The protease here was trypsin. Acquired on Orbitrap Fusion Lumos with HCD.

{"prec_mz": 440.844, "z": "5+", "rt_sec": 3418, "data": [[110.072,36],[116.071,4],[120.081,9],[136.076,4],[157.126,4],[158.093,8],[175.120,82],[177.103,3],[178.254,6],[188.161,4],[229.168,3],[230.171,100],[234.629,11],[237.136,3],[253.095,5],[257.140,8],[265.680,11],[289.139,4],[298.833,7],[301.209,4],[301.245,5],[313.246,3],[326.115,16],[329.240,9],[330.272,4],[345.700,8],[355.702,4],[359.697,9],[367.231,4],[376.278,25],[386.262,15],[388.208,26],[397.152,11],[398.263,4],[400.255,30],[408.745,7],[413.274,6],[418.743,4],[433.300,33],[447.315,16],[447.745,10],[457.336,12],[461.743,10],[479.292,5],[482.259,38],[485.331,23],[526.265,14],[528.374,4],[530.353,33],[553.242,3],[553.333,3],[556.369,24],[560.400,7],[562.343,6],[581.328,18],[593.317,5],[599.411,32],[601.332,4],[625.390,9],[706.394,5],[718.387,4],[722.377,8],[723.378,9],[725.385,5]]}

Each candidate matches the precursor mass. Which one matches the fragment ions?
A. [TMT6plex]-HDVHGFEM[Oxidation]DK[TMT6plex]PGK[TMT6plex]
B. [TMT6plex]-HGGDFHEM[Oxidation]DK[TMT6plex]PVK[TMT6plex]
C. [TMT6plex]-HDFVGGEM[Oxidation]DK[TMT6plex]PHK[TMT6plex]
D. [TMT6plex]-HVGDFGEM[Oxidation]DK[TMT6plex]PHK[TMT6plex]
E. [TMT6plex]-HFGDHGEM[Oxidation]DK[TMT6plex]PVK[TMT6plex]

A fits best. Number of matched b and y ions: 12 for A, 2 for B, 3 for C, 2 for D and 2 for E.

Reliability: near certain
Ion assignments:
110.07: H immonium
120.08: F immonium
230.17: intact tag
265.68: y3^2+
359.70: b4^2+
367.23: b1
376.28: y1
388.21: b5^2+
433.30: y2
461.74: b6^2+
482.26: b2
526.27: b7^2+
530.35: y3
553.33: a3
581.33: b3
718.39: b4